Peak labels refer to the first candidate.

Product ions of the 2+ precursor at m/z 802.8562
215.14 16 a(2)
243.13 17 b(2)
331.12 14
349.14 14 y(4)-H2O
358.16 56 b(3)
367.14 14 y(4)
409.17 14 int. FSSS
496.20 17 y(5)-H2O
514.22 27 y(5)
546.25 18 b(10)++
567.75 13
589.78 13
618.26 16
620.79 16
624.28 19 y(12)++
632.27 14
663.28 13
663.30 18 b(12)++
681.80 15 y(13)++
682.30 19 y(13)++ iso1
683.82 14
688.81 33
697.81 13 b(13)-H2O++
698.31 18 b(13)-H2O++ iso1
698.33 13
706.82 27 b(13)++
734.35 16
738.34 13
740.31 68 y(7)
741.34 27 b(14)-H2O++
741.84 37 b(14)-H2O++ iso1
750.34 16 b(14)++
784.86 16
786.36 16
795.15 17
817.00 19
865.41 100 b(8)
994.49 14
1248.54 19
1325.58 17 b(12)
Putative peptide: IEDPSSHVPEFSSSS (0.99)
PTMs: none
Chemical formula: C68H101N17O28
Precursor error: -1.5 ppm
Explained intensity: 67%
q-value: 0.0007
Neutral mass: 1603.698 Da

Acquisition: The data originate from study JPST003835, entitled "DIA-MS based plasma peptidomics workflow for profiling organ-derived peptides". The sample under study is from Mus musculus. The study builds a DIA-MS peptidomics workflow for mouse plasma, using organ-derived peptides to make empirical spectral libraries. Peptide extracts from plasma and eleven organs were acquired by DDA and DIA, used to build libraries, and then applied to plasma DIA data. The sample: material: plasma; extract: endogenous peptide extract. The workflow contained no protease digestion step. Which instrument? timsTOF HT.